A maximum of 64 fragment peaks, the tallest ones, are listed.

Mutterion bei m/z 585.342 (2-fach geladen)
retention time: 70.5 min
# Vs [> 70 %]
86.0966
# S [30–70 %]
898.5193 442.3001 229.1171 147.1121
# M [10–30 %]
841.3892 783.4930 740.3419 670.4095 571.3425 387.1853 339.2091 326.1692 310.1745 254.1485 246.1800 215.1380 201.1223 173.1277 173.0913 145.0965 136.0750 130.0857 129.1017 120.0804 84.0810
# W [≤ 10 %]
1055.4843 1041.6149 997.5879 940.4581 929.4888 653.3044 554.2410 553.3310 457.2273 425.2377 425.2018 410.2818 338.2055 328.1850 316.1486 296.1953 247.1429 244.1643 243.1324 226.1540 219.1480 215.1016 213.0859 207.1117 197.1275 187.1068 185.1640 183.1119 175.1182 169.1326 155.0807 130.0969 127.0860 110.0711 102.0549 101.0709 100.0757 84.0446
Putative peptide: ATVDIVEPVVK
Conf.: very high, 99%
Mods: none
Elemental formula: C53H92N12O17
Matched intensity: 74%
Bonds covered: 8 of 10
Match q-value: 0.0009
Species: Sparus aurata
Measured neutral mass: 1168.669 Da
Annotation:
imm. L/I	86.10
y4	442.30
y1	147.11
y8	898.52
internal-DI	229.12
internal-TV	201.12
y6	670.41
b2	173.09
y1-H2O	129.10
y2	246.18
internal-VEP	326.17
a2	145.10
internal-TV-CO	173.13
imm. K-NH3	84.08
b3-H2O	254.15
y7	783.49
y1-NH3	130.09
y5	571.34
b4	387.19
b2-H2O	155.08
internal-TVD	316.15
internal-VD	215.10
internal-VDI	328.19
internal-TV-H2O	183.11
internal-VD-CO	187.11
internal-PV	197.13
y9	997.59
y5-H2O	553.33
a3	244.16
internal-PVV	296.20
imm. E-H2O	84.04
internal-VEPV	425.24
internal-PV-CO	169.13
imm. E	102.05
internal-DIVE	457.23

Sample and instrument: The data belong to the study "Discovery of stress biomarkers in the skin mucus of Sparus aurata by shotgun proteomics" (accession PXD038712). The sample was sourced from Sparus aurata. Sample details: material: skin mucus; treatment: hypoxia. The peptides result from digestion with trypsin. Run on Q Exactive.